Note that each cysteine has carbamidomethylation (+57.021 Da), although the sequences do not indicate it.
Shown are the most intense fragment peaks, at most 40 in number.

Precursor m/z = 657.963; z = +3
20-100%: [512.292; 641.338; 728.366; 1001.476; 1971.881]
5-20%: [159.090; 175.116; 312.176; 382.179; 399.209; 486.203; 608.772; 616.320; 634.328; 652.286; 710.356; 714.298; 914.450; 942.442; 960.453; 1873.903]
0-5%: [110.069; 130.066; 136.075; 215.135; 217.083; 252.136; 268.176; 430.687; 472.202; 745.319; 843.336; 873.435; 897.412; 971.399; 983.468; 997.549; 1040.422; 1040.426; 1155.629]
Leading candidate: KRS(ph)FDEQSWSELSHR (confidence 0.99)
Modifications: phosphorylation on S3 | Calculated mass: 1970.8636 Da | Bonds covered: 10 of 14 | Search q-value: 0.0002 | Precursor neutral mass: 1970.867 Da | Order taken from the database: K1-D5
Fragment annotation: y1 (175.12), y2 (312.18), y3 (399.21), y4 (512.29), y5 (641.34), y6 (728.37), y7 (914.45), y8 (1001.48), b5 (714.30), b6 (843.34), b7 (971.40), b7++ (486.20), y3-NH3 (382.18), y6-H2O (710.36), y7-NH3 (897.41), y8-H2O (983.47), b2-NH3 (268.18), b5-H3PO4 (616.32), b7-H3PO4 (873.44), b8-H3PO4 (960.45), b8-H2O (1040.42), p-NH3+++ (652.29), int SE (217.08), Imm-H (110.07), Imm-W (159.09)

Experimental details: Embryos from imbibed half-grains were extracted in 8 M urea, digested with Lys-C and trypsin, and SDB-XC desalted. Phosphopeptides were enriched by HAMMOC titania tips and analysed by LC-MS/MS on a TripleTOF 5600. Conditions of this sample: organism: Hordeum vulgare; strain: Golden Promise; material: embryo; extract: phosphopeptide enrichment (HAMMOC, titania). The peptides come from proteins digested with trypsin. Run on TripleTOF 5600.